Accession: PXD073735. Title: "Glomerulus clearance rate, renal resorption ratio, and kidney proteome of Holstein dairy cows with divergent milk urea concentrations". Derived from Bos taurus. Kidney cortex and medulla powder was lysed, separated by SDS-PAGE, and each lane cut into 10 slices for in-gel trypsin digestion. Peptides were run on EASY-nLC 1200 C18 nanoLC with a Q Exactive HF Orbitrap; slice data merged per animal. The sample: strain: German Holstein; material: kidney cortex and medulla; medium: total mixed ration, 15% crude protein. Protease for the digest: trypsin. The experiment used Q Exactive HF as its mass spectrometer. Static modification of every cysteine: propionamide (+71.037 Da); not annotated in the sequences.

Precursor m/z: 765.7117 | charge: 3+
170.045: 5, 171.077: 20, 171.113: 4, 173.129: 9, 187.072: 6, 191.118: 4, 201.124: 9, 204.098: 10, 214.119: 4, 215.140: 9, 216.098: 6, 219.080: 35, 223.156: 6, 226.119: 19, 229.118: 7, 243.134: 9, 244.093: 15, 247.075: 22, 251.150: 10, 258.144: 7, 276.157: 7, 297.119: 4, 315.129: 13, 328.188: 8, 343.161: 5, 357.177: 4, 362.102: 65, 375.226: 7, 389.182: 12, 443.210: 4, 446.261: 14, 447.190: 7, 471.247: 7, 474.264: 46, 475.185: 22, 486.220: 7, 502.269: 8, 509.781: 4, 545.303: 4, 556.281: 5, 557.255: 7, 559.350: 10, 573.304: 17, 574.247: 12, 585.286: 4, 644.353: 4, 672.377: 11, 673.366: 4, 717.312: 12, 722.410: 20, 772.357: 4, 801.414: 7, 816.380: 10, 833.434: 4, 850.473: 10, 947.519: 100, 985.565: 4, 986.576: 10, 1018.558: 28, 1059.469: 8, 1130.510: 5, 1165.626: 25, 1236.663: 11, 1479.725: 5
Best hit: DMDLVE(+14.02)VNEAFAPQYLAVEK
Conf.: 90%
PTMs: methylation on E6
Calculated monoisotopic mass: 2294.1141 Da
Precursor error: -0.3 ppm
Cleavages seen: 15 of 19
Protein match: 3-ketoacyl-CoA thiolase, mitochondrial (ACAA2, Q3T0R7)
Residues: 313-332
Organism: Bos taurus
Measured neutral mass: 2294.113 Da
Residues whose order the peaks leave open: D1-M2, V5-E6, N8-E9, E19-K20
Matched peaks: 171.11 [internal AV] | 201.12 [internal DL-CO] | 214.12 [internal VN] | 215.14 [internal VE(+14.02)-CO] | 216.10 [internal NE-CO] | 219.08 [a2] | 226.12 [internal PQ] | 229.12 [internal DL] | 243.13 [internal VE(+14.02)] | 244.09 [internal NE] | 247.08 [b2] | 258.14 [y2-H2O] | 276.16 [y2] | 297.12 [internal NEA-H2O] | 315.13 [internal NEA] | 328.19 [internal DLV] | 343.16 [internal VNE] | 357.18 [internal E(+14.02)VN] | 362.10 [b3] | 375.23 [y3] | 389.18 [internal PQY] | 446.26 [y4] | 447.19 [a4] | 471.25 [internal DLVE(+14.02)] | 474.26 [y8++] | 475.19 [b4] | 486.22 [internal E(+14.02)VNE] | 502.27 [internal PQYL] | 509.78 [y9++] | 559.35 [y5] | 573.30 [internal PQYLA] | 717.31 [b6] | 722.41 [y6] | 816.38 [b7] | 833.43 [y7-NH3] | 850.47 [y7] | 947.52 [y8] | 1018.56 [y9] | 1059.47 [b9] | 1130.51 [b10] | 1165.63 [y10] | 1236.66 [y11]